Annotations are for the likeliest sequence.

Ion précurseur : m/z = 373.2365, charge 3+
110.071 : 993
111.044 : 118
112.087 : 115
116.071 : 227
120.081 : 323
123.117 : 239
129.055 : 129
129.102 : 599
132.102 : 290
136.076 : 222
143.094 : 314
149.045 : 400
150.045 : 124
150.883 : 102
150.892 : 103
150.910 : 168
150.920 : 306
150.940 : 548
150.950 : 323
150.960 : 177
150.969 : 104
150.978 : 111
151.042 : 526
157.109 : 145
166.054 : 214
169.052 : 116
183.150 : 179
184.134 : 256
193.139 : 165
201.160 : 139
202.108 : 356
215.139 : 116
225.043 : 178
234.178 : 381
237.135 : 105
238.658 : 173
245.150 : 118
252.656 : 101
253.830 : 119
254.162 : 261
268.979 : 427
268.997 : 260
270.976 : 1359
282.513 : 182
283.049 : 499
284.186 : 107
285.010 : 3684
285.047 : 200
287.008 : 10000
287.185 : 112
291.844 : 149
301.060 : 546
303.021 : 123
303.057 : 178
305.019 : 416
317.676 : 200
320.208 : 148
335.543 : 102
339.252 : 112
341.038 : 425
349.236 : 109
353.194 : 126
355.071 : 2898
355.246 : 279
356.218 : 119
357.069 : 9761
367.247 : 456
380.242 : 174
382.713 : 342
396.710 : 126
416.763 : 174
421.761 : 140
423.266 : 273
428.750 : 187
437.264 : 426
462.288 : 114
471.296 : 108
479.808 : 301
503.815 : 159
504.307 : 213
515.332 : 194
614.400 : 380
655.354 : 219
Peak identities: y(1) (132.102) | y(4) (515.332) | y(5) (614.400) | b(2) (254.162) | b(3) (367.247) | b(4) (504.307) | b(4)^2 (252.656) | b(6)^2 (380.242) | b(7)^2 (437.264) | b(2)-NH3 (237.135) | b(3)-H2O (349.236) | b(7)-NH3^2 (428.750) | a(3) (339.252) | imm H (110.071) | imm R-NH3 (112.087)
Likeliest peptide: RPLHVRNLL (confidence 90%)
Error: -0.3 ppm
Share of listed intensity explained: 9%
Cleavages seen: 7 of 8
Measured neutral mass: 1116.688 Da

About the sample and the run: The biological material was derived from Homo sapiens. The sample: clinical group: metastatic ovarian cancer; extract: HLA class I immunopeptidome. Undigested sample; no protease applied. Instrument = Orbitrap Eclipse; fragmentation = HCD.